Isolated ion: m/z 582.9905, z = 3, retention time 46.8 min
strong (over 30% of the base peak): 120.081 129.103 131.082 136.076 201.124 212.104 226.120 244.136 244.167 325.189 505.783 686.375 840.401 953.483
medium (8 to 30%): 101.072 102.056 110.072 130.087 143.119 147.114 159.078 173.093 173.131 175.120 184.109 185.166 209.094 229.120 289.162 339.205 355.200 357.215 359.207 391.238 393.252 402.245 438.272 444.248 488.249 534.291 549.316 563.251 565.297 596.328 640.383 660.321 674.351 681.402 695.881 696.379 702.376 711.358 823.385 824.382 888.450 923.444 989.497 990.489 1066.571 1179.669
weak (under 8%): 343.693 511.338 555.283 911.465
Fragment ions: Imm-E 102.06, Imm-H 110.07, y1 175.12, b2-H2O 226.12, y2 289.16, int(IPN) 325.19, b3-H2O 339.21, b3 357.22, y3 402.25, int(IPNL) 438.27, y5 596.33, b6 681.40, y12 2+ 695.88, y12 2+ iso1 696.38, y6 711.36, y7-NH3 823.39, y7 840.40, y8 953.48, y9 1066.57, y10 1179.67
Best match: DKIPNLLLEDGHLNR (99%)
Mods: none; Formula: C76H127N23O24; Mass error: +4.1 ppm; Source protein: Dephospho-CoA kinase CAB5 (CAB5, Q03941); Position in protein: 56-70; Organism: Saccharomyces cerevisiae; Neutral mass: 1745.950 Da; Order taken from the database: D1-I3, P4-N5, G11-H12

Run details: The material is from Saccharomyces cerevisiae. Conditions of this sample: material: mitochondria; genotype: wild type; method: Orbitrap Exploris 480, DDA positive mode. The peptides result from digestion with trypsin. MS2 fragmentation method: HCD.